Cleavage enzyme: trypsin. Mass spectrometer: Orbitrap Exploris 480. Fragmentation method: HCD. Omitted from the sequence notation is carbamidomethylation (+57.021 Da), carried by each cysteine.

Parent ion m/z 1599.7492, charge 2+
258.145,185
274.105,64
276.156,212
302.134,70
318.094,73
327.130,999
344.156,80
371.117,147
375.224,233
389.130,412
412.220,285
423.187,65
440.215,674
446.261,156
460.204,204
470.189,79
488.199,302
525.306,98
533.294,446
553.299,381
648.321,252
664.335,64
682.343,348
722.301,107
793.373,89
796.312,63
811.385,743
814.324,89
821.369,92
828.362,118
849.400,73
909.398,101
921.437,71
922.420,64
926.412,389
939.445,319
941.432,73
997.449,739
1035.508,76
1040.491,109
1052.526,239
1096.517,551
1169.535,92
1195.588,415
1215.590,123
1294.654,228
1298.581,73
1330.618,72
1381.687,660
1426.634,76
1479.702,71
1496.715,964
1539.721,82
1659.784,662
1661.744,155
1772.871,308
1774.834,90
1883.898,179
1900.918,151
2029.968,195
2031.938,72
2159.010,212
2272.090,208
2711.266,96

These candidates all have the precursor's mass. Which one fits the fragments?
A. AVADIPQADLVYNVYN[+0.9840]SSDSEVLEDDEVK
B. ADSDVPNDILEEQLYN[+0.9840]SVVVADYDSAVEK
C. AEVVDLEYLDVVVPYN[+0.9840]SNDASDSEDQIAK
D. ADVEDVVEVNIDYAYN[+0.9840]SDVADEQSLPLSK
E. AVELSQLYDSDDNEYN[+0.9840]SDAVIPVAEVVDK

ADSDVPNDILEEQLYN[+0.9840]SVVVADYDSAVEK, labeled B. The b and y ion matches total 1 for A, 28 for B, 0 for C, 1 for D and 0 for E.

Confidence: 0.98
Peak annotations: int. PND (327.13), y14 (1496.72), y7 (811.39), y9 (997.45), int. PNDI (440.22), y15 (1659.78), y13 (1381.69), y10 (1096.52), y5 (533.29), y11 (1195.59), b4 (389.13), y8 (926.41), int. PNDIL (553.30), int. PNDILE (682.34), y16 (1772.87), b5 (488.20), y6 (648.32), y3 (375.22), y12 (1294.65), y2 (276.16), y19 (2159.01), y20 (2272.09), a5 (460.20), y18 (2029.97), y2-H2O (258.15), y17-NH3 (1883.90), y4 (446.26), y17 (1900.92), b4-H2O (371.12), b10 (1040.49), b9-H2O (909.40), b11 (1169.54), y7-H2O (793.37), b8 (814.32), b14 (1539.72), b5-H2O (470.19), b13 (1426.63), b12 (1298.58), int. DSD (318.09), int. SDV (302.13), b3 (274.11), b8-H2O (796.31)